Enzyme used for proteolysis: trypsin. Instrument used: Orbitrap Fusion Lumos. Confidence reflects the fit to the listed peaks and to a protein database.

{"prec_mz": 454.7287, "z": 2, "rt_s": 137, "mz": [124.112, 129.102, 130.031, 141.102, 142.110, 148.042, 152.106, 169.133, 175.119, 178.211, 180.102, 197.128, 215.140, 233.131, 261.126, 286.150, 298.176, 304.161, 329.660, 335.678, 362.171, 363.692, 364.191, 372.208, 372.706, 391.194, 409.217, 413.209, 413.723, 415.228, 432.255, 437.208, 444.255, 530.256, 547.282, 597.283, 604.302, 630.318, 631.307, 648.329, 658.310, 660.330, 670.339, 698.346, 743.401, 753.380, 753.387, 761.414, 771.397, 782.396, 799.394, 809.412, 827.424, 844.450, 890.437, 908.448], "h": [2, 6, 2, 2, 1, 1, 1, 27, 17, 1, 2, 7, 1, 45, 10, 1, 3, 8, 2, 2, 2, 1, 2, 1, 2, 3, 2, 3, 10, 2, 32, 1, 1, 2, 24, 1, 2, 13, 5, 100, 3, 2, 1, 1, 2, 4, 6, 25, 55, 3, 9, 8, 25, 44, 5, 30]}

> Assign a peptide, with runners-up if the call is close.
M[Oxidation]LTDKER, 0.99

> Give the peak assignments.
y1 (175.119) | b2-64 (197.128) | int. LT (215.140) | a2 (233.131) | b2 (261.126) | y2-18 (286.150) | b3-64 (298.176) | y2 (304.161) | b3 (362.171) | y6-18^2+ (372.208) | y3-17 (415.228) | y3 (432.255) | y4-17 (530.256) | y4 (547.282) | y5-18 (630.318) | y5-17 (631.307) | y5 (648.329) | b6-64 (670.339) | y6-18 (743.401) | y6 (761.414) | precursor (908.448)

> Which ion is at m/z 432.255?
m/z 432.255, ion y3, the last 3 residues (KER), charge 1+.